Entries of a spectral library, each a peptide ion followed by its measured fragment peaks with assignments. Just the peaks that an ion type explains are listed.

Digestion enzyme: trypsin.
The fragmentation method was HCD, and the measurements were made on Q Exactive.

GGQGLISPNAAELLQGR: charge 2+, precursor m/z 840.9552
143.118|7 "int(GL-CO)"
171.112|7 "int(GL)"
173.128|5 "int(IS-CO)"
175.119|23 "y1"
186.087|7 "int(GQ)"
201.124|9 "int(IS)"
232.140|12 "y2"
242.149|5 "int(LQ)"
243.110|11 "b3"
283.141|6 "int(PNA)"
284.196|6 "int(GLI)"
299.172|4 "int(QGL)"
300.129|15 "b4"
360.198|10 "y3"
385.218|18 "a5"
396.187|23 "b5-NH3"
413.214|28 "b5"
473.283|7 "y4"
483.217|5 "int(PNAAE)"
498.301|10 "a6"
508.288|8 "b6-H2O"
509.274|8 "b6-NH3"
526.299|9 "b6"
534.793|6 "y10(2+)"
578.309|6 "y11(2+)"
586.372|7 "y5"
595.320|7 "b7-H2O"
596.309|4 "b7-NH3"
613.331|5 "b7"
786.447|8 "y7"
1068.579|74 "y10"
1155.611|100 "y11"
1268.695|49 "y12"
1438.800|6 "y14"
Match probability: 99%

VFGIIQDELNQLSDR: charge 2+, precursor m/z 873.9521
120.081|24 "Imm-F"
175.119|21 "y1"
199.180|7 "int(II-CO)"
201.124|5 "int(LS)"
219.149|32 "a2"
227.175|2 "int(II)"
228.135|2 "int(LN)"
242.149|10 "int(IQ)"
247.144|37 "b2"
290.147|6 "y2"
304.165|96 "b3"
318.180|17 "int(FGI)"
357.176|4 "int(IQD)"
377.177|26 "y3"
389.254|57 "a4"
417.249|41 "b4"
431.266|15 "int(FGII)"
444.212|2 "int(QLSD)"
490.262|18 "y4"
502.340|8 "a5"
530.334|9 "b5"
600.285|6 "y10-H2O(2+)"
609.289|2 "y10(2+)"
618.324|10 "y5"
641.368|5 "b6-NH3"
665.831|5 "y11(2+)"
715.336|2 "y6-NH3"
732.362|26 "y6"
824.424|4 "y14(2+)"
845.445|23 "y7"
974.492|25 "y8"
1089.516|66 "y9"
1199.564|9 "y10-H2O"
1200.549|21 "y10-NH3"
1217.574|81 "y10"
1313.623|4 "y11-NH3"
1330.659|100 "y11"
1443.754|4 "y12"
1500.759|25 "y13"
Match probability: 99%

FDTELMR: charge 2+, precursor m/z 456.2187
74.061|8 "Imm-T"
84.045|12 "Imm-E-H2O"
86.097|100 "Imm-L/I"
88.040|5 "Imm-D"
102.055|5 "Imm-E"
104.053|3 "Imm-M"
112.087|9 "Imm-R-NH3"
120.081|65 "Imm-F"
158.092|4 "y1-NH3"
175.119|28 "y1"
235.107|11 "a2"
263.102|9 "b2"
306.159|3 "y2"
373.683|3 "y6-H2O(2+)"
419.244|8 "y3"
548.288|4 "y4"
649.333|17 "y5"
764.359|6 "y6"
Match probability: 99%